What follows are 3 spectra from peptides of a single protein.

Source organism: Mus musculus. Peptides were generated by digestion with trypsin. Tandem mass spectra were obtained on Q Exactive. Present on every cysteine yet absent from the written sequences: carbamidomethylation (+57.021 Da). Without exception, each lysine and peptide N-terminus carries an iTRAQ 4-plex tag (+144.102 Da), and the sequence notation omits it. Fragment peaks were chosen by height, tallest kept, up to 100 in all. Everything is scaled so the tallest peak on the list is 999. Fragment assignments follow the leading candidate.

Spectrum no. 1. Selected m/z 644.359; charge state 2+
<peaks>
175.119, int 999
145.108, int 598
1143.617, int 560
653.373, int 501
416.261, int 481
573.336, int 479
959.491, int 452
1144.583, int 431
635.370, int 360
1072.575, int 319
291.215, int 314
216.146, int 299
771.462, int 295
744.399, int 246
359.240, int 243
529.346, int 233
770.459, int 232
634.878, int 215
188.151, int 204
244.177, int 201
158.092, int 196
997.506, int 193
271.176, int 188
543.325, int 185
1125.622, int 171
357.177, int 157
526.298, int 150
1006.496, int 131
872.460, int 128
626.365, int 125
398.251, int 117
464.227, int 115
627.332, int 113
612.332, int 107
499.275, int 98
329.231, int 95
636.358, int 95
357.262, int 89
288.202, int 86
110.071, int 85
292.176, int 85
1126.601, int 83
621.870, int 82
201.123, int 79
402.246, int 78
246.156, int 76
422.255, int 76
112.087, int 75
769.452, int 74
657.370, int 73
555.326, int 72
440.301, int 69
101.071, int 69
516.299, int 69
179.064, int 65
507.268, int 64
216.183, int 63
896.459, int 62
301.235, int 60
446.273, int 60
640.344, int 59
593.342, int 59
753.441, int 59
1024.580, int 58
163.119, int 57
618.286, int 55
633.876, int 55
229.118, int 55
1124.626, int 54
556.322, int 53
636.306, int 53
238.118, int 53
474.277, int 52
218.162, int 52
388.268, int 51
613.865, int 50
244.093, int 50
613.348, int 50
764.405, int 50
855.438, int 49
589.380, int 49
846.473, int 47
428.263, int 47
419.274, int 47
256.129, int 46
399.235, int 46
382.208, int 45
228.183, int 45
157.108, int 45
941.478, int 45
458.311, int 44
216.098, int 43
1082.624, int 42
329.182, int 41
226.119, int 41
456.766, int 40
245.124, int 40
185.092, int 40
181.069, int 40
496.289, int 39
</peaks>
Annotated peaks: 175.119 = y1, 288.202 = y2, 359.240 = y3, 446.273 = y4, 543.325 = y5, 657.370 = y6, 744.399 = y7, 872.460 = y8, 959.491 = y9, 1072.575 = y10, 216.146 = b1, 329.231 = b2, 416.261 = b3, 157.108 = y1-18, 158.092 = y1-17, 271.176 = y2-17, 428.263 = y4-18, 526.298 = y5-17, 640.344 = y6-17, 855.438 = y8-17, 941.478 = y9-18, 398.251 = b3-18, 613.348 = b5-18, 188.151 = a1, 301.235 = a2, 388.268 = a3, 238.118 = PSA-18 internal, 256.129 = PSA internal, 329.182 = LSQ internal, 101.071 = immonium Q, 112.087 = immonium R-17, 145.108 = tag ion
Proposed sequence: ALSQSNPSALR
Probability: 0.99

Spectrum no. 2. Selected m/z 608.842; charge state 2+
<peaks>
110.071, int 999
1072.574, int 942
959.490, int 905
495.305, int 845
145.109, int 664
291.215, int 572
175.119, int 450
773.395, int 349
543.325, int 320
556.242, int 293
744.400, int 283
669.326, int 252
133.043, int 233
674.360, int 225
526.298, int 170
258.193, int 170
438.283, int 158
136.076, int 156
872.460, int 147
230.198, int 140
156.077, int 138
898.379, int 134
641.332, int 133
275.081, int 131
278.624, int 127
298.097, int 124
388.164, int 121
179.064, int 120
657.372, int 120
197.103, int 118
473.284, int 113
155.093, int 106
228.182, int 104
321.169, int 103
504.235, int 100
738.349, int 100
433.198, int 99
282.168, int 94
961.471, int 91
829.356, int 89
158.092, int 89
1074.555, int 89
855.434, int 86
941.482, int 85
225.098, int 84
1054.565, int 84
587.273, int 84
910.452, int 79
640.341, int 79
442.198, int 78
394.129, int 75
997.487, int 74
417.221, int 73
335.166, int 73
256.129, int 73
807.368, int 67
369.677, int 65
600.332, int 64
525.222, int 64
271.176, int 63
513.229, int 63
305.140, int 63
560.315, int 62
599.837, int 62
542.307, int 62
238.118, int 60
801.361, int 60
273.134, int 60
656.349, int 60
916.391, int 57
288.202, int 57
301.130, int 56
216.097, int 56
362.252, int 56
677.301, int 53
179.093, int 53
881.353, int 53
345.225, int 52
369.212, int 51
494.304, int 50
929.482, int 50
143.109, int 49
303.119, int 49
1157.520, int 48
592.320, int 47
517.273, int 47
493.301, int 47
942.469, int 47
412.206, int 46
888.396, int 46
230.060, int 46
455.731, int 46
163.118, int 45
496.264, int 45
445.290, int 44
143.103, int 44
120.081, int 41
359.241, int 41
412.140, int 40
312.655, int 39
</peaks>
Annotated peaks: 175.119 = y1, 288.202 = y2, 359.241 = y3, 543.325 = y5, 657.372 = y6, 744.400 = y7, 872.460 = y8, 959.490 = y9, 258.193 = b1, 345.225 = b2, 473.284 = b3, 560.315 = b4, 674.360 = b5, 929.482 = b8, 158.092 = y1-17, 271.176 = y2-17, 526.298 = y5-17, 640.341 = y6-17, 855.434 = y8-17, 941.482 = y9-18, 942.469 = y9-17, 542.307 = b4-18, 656.349 = b5-18, 230.198 = a1, 445.290 = a3, 599.837 = precursor-18^2+, 600.332 = precursor-17^2+, 238.118 = PSA-18 internal, 256.129 = PSA internal, 369.212 = PSAL internal, 145.109 = tag ion
Proposed sequence: LSQSNPSALR
Probability: 0.99

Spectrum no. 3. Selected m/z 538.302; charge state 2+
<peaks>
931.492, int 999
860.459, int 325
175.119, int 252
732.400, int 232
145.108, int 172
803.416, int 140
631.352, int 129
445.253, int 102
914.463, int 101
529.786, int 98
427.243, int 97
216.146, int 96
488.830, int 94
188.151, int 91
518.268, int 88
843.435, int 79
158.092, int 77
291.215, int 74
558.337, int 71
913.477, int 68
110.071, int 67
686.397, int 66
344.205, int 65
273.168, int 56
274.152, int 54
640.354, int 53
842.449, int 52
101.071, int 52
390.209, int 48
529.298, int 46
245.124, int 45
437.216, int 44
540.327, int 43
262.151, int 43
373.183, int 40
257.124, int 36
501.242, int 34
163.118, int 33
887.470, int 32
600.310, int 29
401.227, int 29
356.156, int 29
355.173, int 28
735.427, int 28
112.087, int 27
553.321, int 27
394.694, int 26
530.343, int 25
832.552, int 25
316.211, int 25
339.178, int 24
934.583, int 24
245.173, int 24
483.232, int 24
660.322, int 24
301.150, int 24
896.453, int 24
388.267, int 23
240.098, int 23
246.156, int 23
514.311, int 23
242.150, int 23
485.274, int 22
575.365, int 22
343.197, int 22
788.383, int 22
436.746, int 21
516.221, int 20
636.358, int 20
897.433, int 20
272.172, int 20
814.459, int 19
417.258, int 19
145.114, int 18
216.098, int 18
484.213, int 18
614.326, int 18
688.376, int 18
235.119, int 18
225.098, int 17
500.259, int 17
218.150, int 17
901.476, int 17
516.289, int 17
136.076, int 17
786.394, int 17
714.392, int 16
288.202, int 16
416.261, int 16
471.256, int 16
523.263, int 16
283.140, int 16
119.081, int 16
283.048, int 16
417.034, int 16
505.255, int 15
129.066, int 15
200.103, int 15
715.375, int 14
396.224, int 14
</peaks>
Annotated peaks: 175.119 = y1, 262.151 = y2, 390.209 = y3, 518.268 = y4, 631.352 = y5, 732.400 = y6, 860.459 = y7, 216.146 = b1, 344.205 = b2, 445.253 = b3, 558.337 = b4, 686.397 = b5, 814.459 = b6, 158.092 = y1-17, 245.124 = y2-17, 373.183 = y3-17, 500.259 = y4-18, 501.242 = y4-17, 614.326 = y5-17, 714.392 = y6-18, 715.375 = y6-17, 842.449 = y7-18, 843.435 = y7-17, 427.243 = b3-18, 540.327 = b4-18, 188.151 = a1, 316.211 = a2, 417.258 = a3, 530.343 = a4, 529.298 = precursor-18^2+, 529.786 = precursor-17^2+, 216.098 = QS internal, 242.150 = LQ internal, 257.124 = QQ internal, 343.197 = QTL internal, 471.256 = QTLQ internal, 101.071 = immonium Q, 112.087 = immonium R-17, 145.108 = tag ion
Proposed sequence: AQTLQQSR
Probability: 0.99

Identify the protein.
Transitional endoplasmic reticulum ATPase (Vcp, Q01853).

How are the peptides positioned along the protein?
ALSQSNPSALR (455-465), LSQSNPSALR (456-465), AQTLQQSR (759-766).

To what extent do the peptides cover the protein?
19 of 806 residues; coverage 2%.